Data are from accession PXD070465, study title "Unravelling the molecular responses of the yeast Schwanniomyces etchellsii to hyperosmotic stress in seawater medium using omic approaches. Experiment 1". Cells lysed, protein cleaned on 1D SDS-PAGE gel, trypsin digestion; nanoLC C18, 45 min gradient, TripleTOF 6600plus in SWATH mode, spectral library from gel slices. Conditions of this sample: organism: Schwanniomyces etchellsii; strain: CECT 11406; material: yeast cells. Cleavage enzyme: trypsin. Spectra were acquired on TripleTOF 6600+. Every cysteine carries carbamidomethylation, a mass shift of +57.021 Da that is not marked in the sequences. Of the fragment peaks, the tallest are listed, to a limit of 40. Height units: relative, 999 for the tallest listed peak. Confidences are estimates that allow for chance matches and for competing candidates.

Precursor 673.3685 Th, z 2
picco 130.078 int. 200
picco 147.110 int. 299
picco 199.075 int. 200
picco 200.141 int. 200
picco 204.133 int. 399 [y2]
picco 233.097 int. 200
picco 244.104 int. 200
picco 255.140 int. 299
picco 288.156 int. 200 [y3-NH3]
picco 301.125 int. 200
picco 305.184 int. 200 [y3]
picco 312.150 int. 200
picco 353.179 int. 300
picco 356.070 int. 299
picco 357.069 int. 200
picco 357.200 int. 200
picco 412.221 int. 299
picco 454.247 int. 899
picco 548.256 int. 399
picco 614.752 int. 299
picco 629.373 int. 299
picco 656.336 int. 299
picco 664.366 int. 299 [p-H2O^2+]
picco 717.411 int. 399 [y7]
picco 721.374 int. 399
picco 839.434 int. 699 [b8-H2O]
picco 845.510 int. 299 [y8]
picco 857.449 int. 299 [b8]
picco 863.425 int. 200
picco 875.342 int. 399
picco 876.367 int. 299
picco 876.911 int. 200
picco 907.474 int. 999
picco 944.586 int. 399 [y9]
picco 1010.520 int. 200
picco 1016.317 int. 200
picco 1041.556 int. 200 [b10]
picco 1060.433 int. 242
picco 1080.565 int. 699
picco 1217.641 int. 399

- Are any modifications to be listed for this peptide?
  No, none to report.

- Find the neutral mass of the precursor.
  The m/z less the proton mass (1.00728), all multiplied by 2, is 1344.722 Da.

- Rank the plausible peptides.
  1. ANDTVKIDLATGK [99%]

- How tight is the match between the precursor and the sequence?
  Calc. m/z 673.3697, error -1.8 ppm.

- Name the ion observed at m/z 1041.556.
  For m/z 1041.556, the assignment is b10: the first 10 residues (ANDTVKIDLA), charge 1+.

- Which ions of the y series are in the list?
  y2, y3, y7, y8 and y9.

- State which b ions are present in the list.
  b8 and b10.